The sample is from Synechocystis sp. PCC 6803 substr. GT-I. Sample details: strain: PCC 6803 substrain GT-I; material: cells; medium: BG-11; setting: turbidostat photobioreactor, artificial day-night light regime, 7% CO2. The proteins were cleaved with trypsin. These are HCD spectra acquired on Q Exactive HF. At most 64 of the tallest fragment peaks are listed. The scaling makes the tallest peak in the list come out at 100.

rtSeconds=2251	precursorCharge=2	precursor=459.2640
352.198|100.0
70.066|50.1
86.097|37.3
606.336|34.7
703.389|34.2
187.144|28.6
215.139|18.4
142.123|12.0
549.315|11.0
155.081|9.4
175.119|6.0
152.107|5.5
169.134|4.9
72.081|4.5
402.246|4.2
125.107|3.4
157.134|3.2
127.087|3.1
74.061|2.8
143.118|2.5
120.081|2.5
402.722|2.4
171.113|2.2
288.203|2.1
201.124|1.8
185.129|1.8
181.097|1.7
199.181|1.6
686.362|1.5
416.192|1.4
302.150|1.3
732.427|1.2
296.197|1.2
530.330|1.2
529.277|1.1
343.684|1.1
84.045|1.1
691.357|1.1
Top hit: LTPGFNLR [99%]
Elemental formula: C42H68N12O11
Theoretical neutral mass: 916.5131 Da
Share of listed intensity explained: 87%
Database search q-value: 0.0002
Protein: Slr7060 protein (slr7060, Q6ZED8)
Residues: 478-485
Observed mass: 916.513 Da
Explained peaks: 70.07 [immonium P], 74.06 [immonium T], 86.10 [immonium L/I], 120.08 [immonium F], 127.09 [int PG-CO], 155.08 [int PG], 175.12 [y1], 187.14 [a2], 215.14 [b2], 288.20 [y2], 302.15 [int PGF], 343.68 [y6-NH3 2+], 352.20 [y6 2+], 402.25 [y3], 402.72 [y7 2+], 416.19 [int PGFN], 529.28 [int PGFNL], 549.32 [y4], 606.34 [y5], 686.36 [y6-NH3], 703.39 [y6]